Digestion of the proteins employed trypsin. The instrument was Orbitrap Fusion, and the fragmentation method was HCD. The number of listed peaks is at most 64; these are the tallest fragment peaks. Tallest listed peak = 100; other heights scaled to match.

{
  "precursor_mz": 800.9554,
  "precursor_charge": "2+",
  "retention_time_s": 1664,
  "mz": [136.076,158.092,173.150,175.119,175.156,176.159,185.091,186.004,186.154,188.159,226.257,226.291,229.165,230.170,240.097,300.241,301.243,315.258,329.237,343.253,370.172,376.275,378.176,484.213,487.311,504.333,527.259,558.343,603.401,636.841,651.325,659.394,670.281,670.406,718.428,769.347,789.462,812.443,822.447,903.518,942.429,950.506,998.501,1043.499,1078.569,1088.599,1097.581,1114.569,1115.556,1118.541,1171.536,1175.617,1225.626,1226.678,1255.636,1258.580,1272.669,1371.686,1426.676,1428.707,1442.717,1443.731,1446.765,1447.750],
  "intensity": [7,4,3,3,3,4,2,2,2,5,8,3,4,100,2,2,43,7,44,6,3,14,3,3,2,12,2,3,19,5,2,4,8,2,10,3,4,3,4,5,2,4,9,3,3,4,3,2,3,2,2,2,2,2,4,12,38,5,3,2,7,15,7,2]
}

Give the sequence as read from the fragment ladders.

For the precursor at m/z 800.9554 in charge state 2+, the neutral mass is 1599.896 Da.

Reading the y ions from the C-terminus, with water plus a proton (19.018) as the start:
y1 376.275: +357.257 = K(+229.16)
y2 504.333: +128.058 = Q
y3 603.401: +99.068 = V
y4 718.428: +115.027 = D
y5 789.462: +71.034 = A
y ion 1175.617: +386.155 = a stretch that the mass alone does not identify
y ion 1272.669: +97.052 = P
Delta mass, final y ion to intact peptide (MH+): 328.23 = V with the terminal +229.16

Reading the b ions from the N-terminus, with a proton (1.007) as the start:
b1 329.237: +328.230 = V with the terminal +229.16
b ion 812.443: +483.206 = a stretch that the mass alone does not identify
b ion 998.501: +186.058 = maybe A + D, or E + G; order not shown
b ion 1097.581: +99.080 = V
b ion 1225.626: +128.045 = Q
Taking water and the last b ion from MH+ leaves 357.27 = K(+229.16)

Combined: [+229.1629]-VP<gap 386.155>ADVQK[+229.1629]. These steps give only the mass of each gap.

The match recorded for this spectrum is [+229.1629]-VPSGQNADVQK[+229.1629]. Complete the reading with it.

386.155: SGQN, 386.155 by calculation
Whole peptide: calculated 1599.899 Da, measured 1599.896.

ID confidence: confident, 99%
Peaks accounted for: 376.275 is y1 | 504.333 is y2 | 603.401 is y3 | 718.428 is y4 | 789.462 is y5 | 1175.617 is y9 | 1272.669 is y10 | 636.841 is y10++ | 329.237 is b1 | 812.443 is b6 | 998.501 is b8 | 1097.581 is b9 | 1225.626 is b10 | 487.311 is y2-NH3 | 1255.636 is y10-NH3 | 301.243 is a1 | 185.091 is int PS | 370.172 is int PSGQ | 484.213 is int PSGQN | 230.170 is intact tag